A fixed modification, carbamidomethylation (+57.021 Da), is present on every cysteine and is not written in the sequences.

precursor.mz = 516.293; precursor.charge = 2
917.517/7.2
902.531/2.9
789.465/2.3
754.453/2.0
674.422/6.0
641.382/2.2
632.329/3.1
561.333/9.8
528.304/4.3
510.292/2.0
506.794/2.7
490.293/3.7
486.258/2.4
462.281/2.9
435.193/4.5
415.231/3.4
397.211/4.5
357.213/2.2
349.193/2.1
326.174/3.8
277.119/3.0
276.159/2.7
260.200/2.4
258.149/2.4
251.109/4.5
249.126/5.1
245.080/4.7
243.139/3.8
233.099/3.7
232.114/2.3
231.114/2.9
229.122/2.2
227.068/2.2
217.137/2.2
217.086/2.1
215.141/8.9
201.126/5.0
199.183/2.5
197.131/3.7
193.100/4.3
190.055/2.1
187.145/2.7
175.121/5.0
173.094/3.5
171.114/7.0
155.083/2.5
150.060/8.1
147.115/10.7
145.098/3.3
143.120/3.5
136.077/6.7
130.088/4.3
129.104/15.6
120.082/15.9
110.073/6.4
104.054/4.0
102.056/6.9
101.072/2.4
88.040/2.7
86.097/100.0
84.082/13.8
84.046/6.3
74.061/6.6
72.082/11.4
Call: EDLLATLEK
ID confidence: 90%
Elemental formula: C45H78N10O17 | Theoretical neutral mass: 1030.5546 Da | Intensity explained: 51% | Cleavages seen: 7 of 8 | Organism: Homo sapiens
Fragment ions:
917.517/7.2 [n/a]
902.531/2.9 [y8]
789.465/2.3 [n/a]
754.453/2.0 [n/a]
674.422/6.0 [y6]
641.382/2.2 [n/a]
632.329/3.1 [n/a]
561.333/9.8 [y5]
528.304/4.3 [n/a]
510.292/2.0 [n/a]
506.794/2.7 [n/a]
490.293/3.7 [y4]
486.258/2.4 [n/a]
462.281/2.9 [n/a]
435.193/4.5 [n/a]
415.231/3.4 [n/a]
397.211/4.5 [n/a]
357.213/2.2 [n/a]
349.193/2.1 [n/a]
326.174/3.8 [n/a]
277.119/3.0 [n/a]
276.159/2.7 [y2]
260.200/2.4 [n/a]
258.149/2.4 [y2-H2O]
251.109/4.5 [n/a]
249.126/5.1 [n/a]
245.080/4.7 [b2]
243.139/3.8 [n/a]
233.099/3.7 [n/a]
232.114/2.3 [n/a]
231.114/2.9 [n/a]
229.122/2.2 [n/a]
227.068/2.2 [b2-H2O]
217.137/2.2 [n/a]
217.086/2.1 [a2]
215.141/8.9 [n/a]
201.126/5.0 [n/a]
199.183/2.5 [n/a]
197.131/3.7 [n/a]
193.100/4.3 [n/a]
190.055/2.1 [n/a]
187.145/2.7 [n/a]
175.121/5.0 [n/a]
173.094/3.5 [n/a]
171.114/7.0 [n/a]
155.083/2.5 [n/a]
150.060/8.1 [n/a]
147.115/10.7 [y1]
145.098/3.3 [n/a]
143.120/3.5 [n/a]
136.077/6.7 [n/a]
130.088/4.3 [y1-NH3]
129.104/15.6 [y1-H2O]
120.082/15.9 [n/a]
110.073/6.4 [n/a]
104.054/4.0 [n/a]
102.056/6.9 [a1]
101.072/2.4 [n/a]
88.040/2.7 [Imm-D]
86.097/100.0 [Imm-L/I]
84.082/13.8 [Imm-K-NH3]
84.046/6.3 [Imm-E-H2O]
74.061/6.6 [Imm-T]
72.082/11.4 [n/a]

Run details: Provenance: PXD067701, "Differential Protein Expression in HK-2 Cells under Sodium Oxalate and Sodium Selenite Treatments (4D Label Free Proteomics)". Material from Homo sapiens was analysed. The protein sample was treated with trypsin for digestion. Peptides were fragmented with HCD and the spectra were recorded on Q Exactive.